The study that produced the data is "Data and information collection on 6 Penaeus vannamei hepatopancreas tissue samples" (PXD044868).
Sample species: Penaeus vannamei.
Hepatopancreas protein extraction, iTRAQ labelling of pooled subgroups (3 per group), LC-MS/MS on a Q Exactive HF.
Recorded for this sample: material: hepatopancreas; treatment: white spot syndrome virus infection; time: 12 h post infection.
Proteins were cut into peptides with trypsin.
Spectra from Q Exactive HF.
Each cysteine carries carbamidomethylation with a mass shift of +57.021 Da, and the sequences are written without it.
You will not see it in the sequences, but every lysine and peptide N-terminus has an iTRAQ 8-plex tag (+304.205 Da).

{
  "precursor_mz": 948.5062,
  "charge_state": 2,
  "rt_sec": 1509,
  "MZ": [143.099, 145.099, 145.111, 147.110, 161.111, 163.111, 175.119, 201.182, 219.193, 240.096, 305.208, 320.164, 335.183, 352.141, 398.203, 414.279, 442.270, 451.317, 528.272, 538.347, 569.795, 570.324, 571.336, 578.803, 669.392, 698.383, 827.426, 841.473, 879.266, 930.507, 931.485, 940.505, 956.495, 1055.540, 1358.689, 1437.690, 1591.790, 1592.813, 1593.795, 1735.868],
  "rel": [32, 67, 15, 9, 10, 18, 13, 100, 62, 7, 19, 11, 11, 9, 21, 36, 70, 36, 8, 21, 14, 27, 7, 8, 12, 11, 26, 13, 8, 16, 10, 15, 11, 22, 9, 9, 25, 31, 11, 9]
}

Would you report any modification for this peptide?
Negative.

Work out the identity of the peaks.
y1 +K = 451.317 | y2 +S = 538.347 | y3 +M = 669.392 | y5 +TA = 841.473 | y6 +D = 956.495 | b1 +H = 442.270 | b2 +Q = 570.324 | b3 +Q = 698.383 | b4 +E = 827.426 | b5 +I = 940.505 | b6 +D = 1055.540 | b6 2+ = 528.272 | b7 2+ +T = 578.803 | b7-H2O 2+ = 569.795 | a1 = 414.279 | cleaved tag = 305.208

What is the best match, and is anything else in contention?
{"HQQEIDTAMSK": "99%"}

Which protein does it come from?
Receptor expression-enhancing protein (C7M84_005694, A0A423TGZ0), residues 158 to 168 (other genes whose proteins hold it: 1).

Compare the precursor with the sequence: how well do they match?
The computed m/z is 948.5089; the error is therefore -2.8 ppm.